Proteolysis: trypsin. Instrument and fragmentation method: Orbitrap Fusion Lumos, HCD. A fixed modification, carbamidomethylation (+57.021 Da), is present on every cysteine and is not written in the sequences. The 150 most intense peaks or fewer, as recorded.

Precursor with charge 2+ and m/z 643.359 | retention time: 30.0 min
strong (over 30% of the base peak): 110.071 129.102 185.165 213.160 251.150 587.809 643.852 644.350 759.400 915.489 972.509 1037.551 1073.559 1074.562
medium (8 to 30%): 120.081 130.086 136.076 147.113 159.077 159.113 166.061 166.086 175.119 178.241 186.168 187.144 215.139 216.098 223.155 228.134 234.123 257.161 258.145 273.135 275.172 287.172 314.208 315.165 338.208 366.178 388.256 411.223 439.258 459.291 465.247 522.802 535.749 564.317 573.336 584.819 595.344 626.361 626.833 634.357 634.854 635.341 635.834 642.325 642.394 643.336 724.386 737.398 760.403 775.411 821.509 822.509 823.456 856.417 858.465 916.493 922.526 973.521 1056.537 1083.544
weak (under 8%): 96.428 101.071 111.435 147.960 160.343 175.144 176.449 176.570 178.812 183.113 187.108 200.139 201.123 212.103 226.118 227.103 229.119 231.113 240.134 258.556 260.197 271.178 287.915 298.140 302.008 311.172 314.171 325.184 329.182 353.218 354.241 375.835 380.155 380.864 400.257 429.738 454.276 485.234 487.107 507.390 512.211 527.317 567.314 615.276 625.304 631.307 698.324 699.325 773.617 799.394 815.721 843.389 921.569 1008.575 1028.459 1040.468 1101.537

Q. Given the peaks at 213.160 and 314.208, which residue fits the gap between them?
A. Taking the difference yields 101.048, in agreement with threonine (T), residue mass 101.048.

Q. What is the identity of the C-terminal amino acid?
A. K, that is, lysine.

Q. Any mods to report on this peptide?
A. No, none.

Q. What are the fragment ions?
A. y1 (147.113) | y2 (275.172) | y3 (388.256) | y4 (459.291) | y5 (573.336) | y7 (759.400) | y8 (858.465) | y8++ (429.738) | y9 (915.489) | y10 (972.509) | y11 (1073.559) | b2 (213.160) | b3 (314.208) | b6 (527.317) | y1-H2O (129.102) | y1-NH3 (130.086) | y2-H2O (257.161) | y2-NH3 (258.145) | y11-NH3 (1056.537) | y12-H2O++ (584.819) | b4-H2O (353.218) | a2 (185.165) | p-H2O++ (634.357) | int. TGG (216.098) | int. TGGV (315.165) | int. LTGG (329.182) | imm Q (101.071) | a2 13C (186.168) | y7 13C (760.403) | y9 13C (916.493) | y10 13C (973.521) | y11 13C (1074.562)

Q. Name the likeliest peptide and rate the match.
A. VLTGGVDANALQK - 0.99

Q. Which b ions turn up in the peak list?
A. b2, b3 and b6.

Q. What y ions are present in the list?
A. y1, y2, y3, y4, y5, y7, y8, y9, y10 and y11.

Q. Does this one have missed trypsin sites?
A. Missed sites: 0.